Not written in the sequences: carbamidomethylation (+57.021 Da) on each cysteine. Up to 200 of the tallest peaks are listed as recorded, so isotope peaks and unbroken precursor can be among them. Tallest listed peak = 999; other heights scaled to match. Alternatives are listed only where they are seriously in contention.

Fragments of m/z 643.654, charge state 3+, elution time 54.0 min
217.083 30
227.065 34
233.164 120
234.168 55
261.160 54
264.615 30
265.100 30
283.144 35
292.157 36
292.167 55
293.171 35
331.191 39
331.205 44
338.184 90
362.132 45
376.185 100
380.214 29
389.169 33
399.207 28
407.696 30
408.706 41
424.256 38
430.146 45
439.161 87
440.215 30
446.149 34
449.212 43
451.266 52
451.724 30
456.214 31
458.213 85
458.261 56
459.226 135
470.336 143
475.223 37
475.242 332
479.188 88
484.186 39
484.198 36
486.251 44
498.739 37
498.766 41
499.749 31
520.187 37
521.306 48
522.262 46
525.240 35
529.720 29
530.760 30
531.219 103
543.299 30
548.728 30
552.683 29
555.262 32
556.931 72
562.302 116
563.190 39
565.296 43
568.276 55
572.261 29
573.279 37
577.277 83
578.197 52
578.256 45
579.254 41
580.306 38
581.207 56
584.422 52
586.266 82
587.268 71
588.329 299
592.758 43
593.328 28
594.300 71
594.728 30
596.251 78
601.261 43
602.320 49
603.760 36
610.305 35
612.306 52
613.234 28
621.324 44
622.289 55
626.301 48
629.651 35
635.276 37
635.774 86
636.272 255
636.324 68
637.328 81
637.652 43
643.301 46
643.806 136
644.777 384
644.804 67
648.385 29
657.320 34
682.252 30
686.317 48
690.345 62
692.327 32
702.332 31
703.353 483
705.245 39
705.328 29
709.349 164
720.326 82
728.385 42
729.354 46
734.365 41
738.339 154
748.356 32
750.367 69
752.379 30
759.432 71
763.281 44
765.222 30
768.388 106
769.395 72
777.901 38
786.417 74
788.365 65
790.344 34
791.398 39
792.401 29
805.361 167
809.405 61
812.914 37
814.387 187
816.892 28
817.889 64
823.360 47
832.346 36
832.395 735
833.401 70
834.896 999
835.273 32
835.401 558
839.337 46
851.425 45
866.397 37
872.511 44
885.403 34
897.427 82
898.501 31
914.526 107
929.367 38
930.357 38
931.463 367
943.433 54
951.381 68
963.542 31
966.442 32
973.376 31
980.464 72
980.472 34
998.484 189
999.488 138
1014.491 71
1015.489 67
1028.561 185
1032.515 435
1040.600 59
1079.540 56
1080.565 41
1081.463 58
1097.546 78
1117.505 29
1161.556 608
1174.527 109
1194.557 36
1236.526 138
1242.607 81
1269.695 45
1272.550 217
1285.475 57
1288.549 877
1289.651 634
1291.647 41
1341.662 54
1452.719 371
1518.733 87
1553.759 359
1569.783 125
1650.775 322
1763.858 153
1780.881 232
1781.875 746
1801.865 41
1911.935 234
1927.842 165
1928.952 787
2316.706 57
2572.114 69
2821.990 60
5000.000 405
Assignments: y(2) 338.18, y(3) 475.24, y(4) 588.33, y(5) 703.35, y(6) 832.40, y(7) 931.46, y(8) 1032.52, y(9) 1161.56, y(10) 1289.65, y(11) 1452.72, y(12) 1553.76, y(13)^2 834.90, y(13)^3 556.93, y(14) 1781.88, b(2) 261.16, b(3) 376.19, b(6) 768.39, b(7) 897.43, b(8) 998.48, b(8)^2 499.75, b(9) 1097.55, y(3)-NH3 458.21, y(6)-H2O 814.39, y(6)-H2O^2 407.70, y(8)-H2O 1014.49, y(10)-H2O^2 636.32, y(13)-H2O 1650.78, y(14)-H2O 1763.86, b(4)-H2O 459.23, b(5)-H2O 622.29, b(7)-H2O^2 440.22, b(8)-H2O 980.46, b(9)-H2O 1079.54, a(2) 233.16, p-H2O^3 637.65, p 1928.95, internal-DT 217.08, internal-YK 292.17, internal-KETV 458.26, b(6)+i 769.40, y(6)+i 833.40, y(13)^2+i 835.40, b(8)+i 999.49, y(8)-H2O+i 1015.49
Peptide call: FLDTYKETVEDLHYR
Confidence: confident
Could also be: n/a
Mods: none
Share of listed intensity explained: 50%
Cleavages seen: 13 of 14
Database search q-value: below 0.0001
Precursor neutral mass: 1927.940 Da
Order taken from the database: Y14-R15

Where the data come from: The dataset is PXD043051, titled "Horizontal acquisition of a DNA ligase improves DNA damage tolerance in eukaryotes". Origin (species): Adineta vaga. Sample details: material: whole animal soluble protein extract. Cleaved with trypsin. The measurements were made on timsTOF Pro.